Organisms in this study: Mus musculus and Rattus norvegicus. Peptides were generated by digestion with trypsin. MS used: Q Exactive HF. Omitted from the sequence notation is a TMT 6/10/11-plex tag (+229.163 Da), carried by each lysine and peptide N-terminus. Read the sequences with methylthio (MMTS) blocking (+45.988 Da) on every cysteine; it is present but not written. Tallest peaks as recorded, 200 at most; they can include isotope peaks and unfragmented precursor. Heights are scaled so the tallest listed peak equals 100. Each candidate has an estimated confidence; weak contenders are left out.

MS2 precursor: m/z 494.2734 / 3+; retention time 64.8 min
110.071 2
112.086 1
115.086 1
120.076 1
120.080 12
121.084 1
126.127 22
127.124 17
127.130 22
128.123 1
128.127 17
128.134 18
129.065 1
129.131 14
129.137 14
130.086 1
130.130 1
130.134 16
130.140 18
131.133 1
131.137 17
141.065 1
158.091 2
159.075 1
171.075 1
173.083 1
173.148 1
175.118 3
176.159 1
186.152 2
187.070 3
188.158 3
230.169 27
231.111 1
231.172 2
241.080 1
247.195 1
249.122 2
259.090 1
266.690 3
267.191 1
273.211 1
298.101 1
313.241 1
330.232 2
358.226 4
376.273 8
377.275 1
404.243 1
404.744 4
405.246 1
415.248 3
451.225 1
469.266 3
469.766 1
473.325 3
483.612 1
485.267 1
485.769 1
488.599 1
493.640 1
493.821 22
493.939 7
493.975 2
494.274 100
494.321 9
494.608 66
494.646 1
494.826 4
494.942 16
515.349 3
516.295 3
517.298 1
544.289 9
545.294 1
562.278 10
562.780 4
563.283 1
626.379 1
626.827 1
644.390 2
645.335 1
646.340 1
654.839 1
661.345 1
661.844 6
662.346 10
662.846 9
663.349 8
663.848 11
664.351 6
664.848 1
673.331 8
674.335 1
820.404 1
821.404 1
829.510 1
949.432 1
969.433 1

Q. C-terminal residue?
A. Lysine, i.e. K.

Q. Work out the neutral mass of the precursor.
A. 1479.798 Da, which is the difference m/z − 1.00728 multiplied by 3.

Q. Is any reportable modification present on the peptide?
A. No.

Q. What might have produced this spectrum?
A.
1. QGEEFERK - 0.99

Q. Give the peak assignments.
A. Imm-R-17 112.09; Imm-F 120.08; Imm-F iso1 121.08; reporter ion 126.13; reporter ion 127.12; reporter ion 127.13; reporter ion 128.12; reporter ion 128.13; reporter ion 128.13; reporter ion 129.13; reporter ion 129.14; reporter ion 130.13; reporter ion 130.13; reporter ion 130.14; reporter ion 131.13; reporter ion 131.14; tag ion 230.17; tag ion iso1 231.17; y2(2+) 266.69; y2(2+) iso1 267.19; a1 330.23; b1 358.23; y1 376.27; y1 iso1 377.28; y4(2+) 404.74; y4(2+) iso1 405.25; b2 415.25; y5(2+) 469.27; y5(2+) iso1 469.77; p-17(3+) 488.60; p(3+) 494.27; p(3+) iso1 494.61; p(3+) iso2 494.94; y2-17 515.35; a3 516.30; a3 iso1 517.30; b3 544.29; b3 iso1 545.29; y3-17 644.39; a4 645.34; b4 673.33; b4 iso1 674.34; b5 820.40; b5 iso1 821.40; b6 949.43

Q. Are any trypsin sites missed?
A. Yes: after R7 (1 in all).

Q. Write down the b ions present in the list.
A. b1, b2, b3, b4, b5 and b6.

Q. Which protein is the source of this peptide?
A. Adenylate kinase isoenzyme 1 (Ak1, P39069, Rattus norvegicus), residues 101 to 108; the same sequence is also encoded elsewhere (other genes: 1).